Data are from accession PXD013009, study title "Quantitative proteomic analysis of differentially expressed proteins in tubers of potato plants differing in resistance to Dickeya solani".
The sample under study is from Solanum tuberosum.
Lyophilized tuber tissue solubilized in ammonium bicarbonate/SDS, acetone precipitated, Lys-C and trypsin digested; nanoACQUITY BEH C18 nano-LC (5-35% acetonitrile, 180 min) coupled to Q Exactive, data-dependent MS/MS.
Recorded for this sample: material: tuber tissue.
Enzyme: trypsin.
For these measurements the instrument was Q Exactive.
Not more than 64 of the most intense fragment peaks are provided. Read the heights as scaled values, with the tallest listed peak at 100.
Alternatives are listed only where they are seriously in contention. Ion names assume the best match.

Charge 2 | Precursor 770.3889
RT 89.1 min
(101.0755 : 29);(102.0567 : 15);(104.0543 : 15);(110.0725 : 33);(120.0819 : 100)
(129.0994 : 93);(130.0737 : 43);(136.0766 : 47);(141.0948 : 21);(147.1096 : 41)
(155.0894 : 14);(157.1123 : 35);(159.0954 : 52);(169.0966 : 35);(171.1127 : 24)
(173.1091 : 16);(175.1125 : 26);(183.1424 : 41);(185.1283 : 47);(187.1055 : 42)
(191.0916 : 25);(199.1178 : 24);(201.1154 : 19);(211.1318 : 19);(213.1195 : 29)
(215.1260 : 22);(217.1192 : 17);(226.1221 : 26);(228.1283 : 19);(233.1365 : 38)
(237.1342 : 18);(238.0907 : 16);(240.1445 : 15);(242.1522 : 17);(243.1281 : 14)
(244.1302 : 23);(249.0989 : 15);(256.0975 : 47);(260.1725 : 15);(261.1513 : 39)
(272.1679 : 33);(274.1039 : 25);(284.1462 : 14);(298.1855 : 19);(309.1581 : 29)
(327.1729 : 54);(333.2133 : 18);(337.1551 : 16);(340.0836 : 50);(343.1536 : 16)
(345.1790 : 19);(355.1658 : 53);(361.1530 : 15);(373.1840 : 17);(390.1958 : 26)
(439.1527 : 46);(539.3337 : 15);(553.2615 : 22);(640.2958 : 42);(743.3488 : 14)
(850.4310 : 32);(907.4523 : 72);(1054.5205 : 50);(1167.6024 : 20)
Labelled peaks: 390.1958 y4, 553.2615 y5, 640.2958 y6, 850.4310 y8, 907.4523 y9, 1054.5205 y10, 1167.6024 y11, 274.1039 b3, 187.1055 y2-NH3, 244.1302 y3-NH3, 355.1658 b4-H2O, 102.0567 a1, 120.0819 Imm-F, 136.0766 Imm-Y
Assignment: EGSVLFGPISYEGGK
Estimated probability: 0.99
Monoisotopic mass: 1538.7617 Da
Mass error: +1.0 ppm
Explained intensity: 29%
Backbone bonds with an ion: 8 of 14
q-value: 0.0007
Protein match: tripeptidyl-peptidase II (KY290_006768, A0ABQ7WHY8)
Taxon: Solanum tuberosum
Observed mass: 1538.763 Da